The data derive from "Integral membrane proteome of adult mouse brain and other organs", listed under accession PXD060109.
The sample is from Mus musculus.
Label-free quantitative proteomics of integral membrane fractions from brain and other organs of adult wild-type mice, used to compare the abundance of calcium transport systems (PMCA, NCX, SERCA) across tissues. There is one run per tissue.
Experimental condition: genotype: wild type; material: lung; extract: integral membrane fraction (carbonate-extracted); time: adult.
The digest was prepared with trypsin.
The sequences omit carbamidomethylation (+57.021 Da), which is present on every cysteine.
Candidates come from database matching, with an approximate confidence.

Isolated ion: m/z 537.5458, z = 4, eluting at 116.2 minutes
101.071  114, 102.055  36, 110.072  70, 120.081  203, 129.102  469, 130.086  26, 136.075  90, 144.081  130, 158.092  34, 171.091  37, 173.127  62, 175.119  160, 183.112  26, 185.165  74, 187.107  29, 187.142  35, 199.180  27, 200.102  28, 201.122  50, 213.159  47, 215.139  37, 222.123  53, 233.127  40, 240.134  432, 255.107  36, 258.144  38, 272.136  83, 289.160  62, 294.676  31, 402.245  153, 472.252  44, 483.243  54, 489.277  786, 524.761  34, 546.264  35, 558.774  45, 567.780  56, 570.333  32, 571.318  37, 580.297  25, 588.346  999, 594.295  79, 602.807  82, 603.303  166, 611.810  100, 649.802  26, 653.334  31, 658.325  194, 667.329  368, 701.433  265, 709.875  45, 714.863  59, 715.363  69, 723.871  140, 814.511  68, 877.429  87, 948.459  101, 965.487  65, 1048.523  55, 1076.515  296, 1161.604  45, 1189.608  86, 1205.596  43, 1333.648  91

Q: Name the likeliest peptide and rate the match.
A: EKPYERPSFAQILVSLNR
Estimated probability: 98%
Also possible: none in contention

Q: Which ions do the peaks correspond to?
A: immonium Q 101.071, a1 102.055, immonium F 120.081, immonium Y 136.075, y1-NH3 158.092, internal SL-CO 173.127, y1 175.119, internal SL-H2O 183.112, internal LV-CO 185.165, internal VS 187.107, internal AQ 200.102, internal SL 201.122, internal LV 213.159, b2-H2O 240.134, b2 258.144, y2-NH3 272.136, y2 289.160, y5++ 294.676, y3 402.245, y4-NH3 472.252, y4 489.277, internal PYER 546.264, b9-H2O++ 558.774, b9++ 567.780, y5-H2O 570.333, y5-NH3 571.318, y5 588.346, b10-H2O++ 594.295, b10++ 603.303, b11-H2O++ 658.325, b11++ 667.329, y6 701.433, b12-H2O++ 714.863, b12-NH3++ 715.363, b12++ 723.871, y7 814.511, b10 1205.596, b11 1333.648

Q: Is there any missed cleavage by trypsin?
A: The peptide contains none.

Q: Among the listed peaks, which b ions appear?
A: b2, b9, b10, b11 and b12.

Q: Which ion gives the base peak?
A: m/z 588.346 = y5; the last 5 residues (VSLNR), charge 1+.

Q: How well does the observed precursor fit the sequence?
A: The mass error is +0.3 ppm, as the calculated m/z is 537.5456.